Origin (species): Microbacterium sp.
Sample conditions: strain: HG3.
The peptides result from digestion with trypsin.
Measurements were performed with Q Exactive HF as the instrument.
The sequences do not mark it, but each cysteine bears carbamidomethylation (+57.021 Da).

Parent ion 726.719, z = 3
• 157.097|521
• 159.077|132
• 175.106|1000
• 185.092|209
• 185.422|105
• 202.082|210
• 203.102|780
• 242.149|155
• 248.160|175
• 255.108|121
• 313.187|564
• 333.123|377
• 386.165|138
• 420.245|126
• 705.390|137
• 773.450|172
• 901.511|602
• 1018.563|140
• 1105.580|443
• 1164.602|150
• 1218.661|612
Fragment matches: y(2) +TK = 248.160, y(4) +TA = 420.245, y(7) +DVA = 705.390, y(10) +GQK = 1018.563, y(11) +S = 1105.580, y(12) +L = 1218.661, b(2) +TT = 203.102, b(2)-H2O = 185.092, b(4)-H2O = 386.165, a(2) = 175.106, NS internal = 202.082, IQ internal = 242.149, IQA internal = 313.187, NSM internal = 333.123
Best candidate: TTNSMIQAILSGQKDVATATK (prob. 0.90)
PTMs: none | Molecular formula: C91H160N26O33S | Share of listed intensity explained: 74% | Backbone bonds with an ion: 7 of 20 | Order not fixed by the main ion series: N3-I9, G12-K14, D15-A17, T18-A19, T20-K21